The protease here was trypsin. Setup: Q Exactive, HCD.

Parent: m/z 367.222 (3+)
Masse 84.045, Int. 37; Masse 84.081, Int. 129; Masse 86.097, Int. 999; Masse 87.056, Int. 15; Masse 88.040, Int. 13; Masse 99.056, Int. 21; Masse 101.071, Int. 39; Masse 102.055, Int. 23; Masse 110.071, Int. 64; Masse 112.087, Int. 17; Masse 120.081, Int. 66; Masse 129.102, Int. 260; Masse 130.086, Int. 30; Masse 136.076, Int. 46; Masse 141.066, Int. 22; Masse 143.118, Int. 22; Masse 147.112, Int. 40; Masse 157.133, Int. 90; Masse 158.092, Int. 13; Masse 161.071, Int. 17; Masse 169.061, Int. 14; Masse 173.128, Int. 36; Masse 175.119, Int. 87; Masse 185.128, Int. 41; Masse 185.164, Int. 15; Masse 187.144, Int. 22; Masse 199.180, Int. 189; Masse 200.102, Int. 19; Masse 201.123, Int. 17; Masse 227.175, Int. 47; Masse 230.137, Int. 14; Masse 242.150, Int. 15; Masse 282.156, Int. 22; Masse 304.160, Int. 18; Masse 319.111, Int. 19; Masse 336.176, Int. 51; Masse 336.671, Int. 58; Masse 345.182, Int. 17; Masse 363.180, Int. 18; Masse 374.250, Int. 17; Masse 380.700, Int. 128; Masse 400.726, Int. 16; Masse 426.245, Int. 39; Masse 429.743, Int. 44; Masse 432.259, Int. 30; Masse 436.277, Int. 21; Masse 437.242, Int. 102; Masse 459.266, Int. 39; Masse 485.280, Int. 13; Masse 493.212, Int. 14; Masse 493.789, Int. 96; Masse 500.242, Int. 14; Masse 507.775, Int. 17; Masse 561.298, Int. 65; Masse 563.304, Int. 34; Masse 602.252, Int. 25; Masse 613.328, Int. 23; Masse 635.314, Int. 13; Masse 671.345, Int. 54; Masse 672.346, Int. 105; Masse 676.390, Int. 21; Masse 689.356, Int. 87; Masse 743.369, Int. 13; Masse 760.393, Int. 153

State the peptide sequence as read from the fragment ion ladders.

Charge 3+ and m/z 367.222 put the neutral mass of the precursor at 1098.644 Da.

Series: y; read from: C-terminus; start: water plus a proton (19.018):
y1 175.119: +156.101 = R
y2 304.160: +129.041 = E
y3 432.259: +128.099 = K
y4 561.298: +129.039 = E
y5 689.356: +128.058 = Q
y6 760.393: +71.037 = A
Final y -> MH+: 339.26 = a gap, not read here

Putting the steps together: <gap 339.26>AQEKER. This is not a full sequence.

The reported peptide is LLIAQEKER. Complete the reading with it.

339.26 Da is LLI, whose residues add up to 339.252.
Peptide mass: 1098.640 Da (calculated).

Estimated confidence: 99%
Ion assignments:
- 84.05: immonium E-H2O
- 84.08: immonium K-NH3
- 86.10: immonium L/I
- 101.07: immonium Q
- 102.06: immonium E
- 112.09: immonium R-NH3
- 157.13: internal IA-CO
- 158.09: y1-NH3
- 175.12: y1
- 185.13: internal IA
- 199.18: a2
- 200.10: internal AQ
- 227.18: b2
- 304.16: y2
- 336.18: y5-H2O++
- 336.67: y5-NH3++
- 345.18: y5++
- 380.70: y6++
- 432.26: y3
- 437.24: y7++
- 493.79: y8++
- 561.30: y4
- 671.35: y5-H2O
- 689.36: y5
- 743.37: y6-NH3
- 760.39: y6